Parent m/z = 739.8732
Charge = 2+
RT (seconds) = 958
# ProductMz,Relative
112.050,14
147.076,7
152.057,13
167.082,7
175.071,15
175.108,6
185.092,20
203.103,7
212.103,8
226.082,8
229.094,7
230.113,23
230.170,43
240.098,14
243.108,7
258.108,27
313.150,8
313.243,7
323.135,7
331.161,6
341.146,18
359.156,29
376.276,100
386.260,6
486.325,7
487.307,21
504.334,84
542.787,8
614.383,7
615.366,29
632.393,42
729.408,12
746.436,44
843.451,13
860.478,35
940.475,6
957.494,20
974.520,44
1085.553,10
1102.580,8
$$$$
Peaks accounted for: y1 (376.276), y2 (504.334), y4 (746.436), y6 (974.520), cleaved tag (230.170), y3 (632.393), y5 (860.478), y3-NH3 (615.366), b4-H2O (359.156), b3-H2O (258.108), TQ internal (230.113), y2-NH3 (487.307), y6-NH3 (957.494), TT-H2O internal (185.092), b2 (175.071), y5-NH3 (843.451), y4-NH3 (729.408), y7-NH3 (1085.553), y7 (1102.580), TTQ-H2O internal (313.150), TQ-H2O internal (212.103), y2-H2O (486.325), NN internal (229.094), TT internal (203.103), y3-H2O (614.383), a2 (147.076), QN internal (243.108), TTQ internal (331.161), TT-CO internal (175.108)
Suggested sequence: SSTTQNNNQQK(tmt)
Posterior probability: 99%
Chemical formula: C55[13C]4H100N19[15N]O24
Matched intensity: 86%
Bond coverage: 8 of 10
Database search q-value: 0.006
Protein: CCR4-NOT transcription complex subunit 2 (CNOT2, Q9NZN8)
Location: 322-332
Species: Homo sapiens
Observed mass: 1477.732 Da
Order taken from the database: none

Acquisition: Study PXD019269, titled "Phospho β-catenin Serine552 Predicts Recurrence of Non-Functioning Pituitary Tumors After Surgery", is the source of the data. Sample origin: Homo sapiens. Sample details: material: pituitary tumour tissue; clinical group: non-functioning pituitary tumour; extract: TiO2 phosphopeptide enrichment; tmt channels: non-invasive/non-recurrent (126), invasive (127, 129), recurrent (130); fraction: bRPLC fraction 2. Digest: trypsin. Acquired on LTQ Orbitrap with HCD.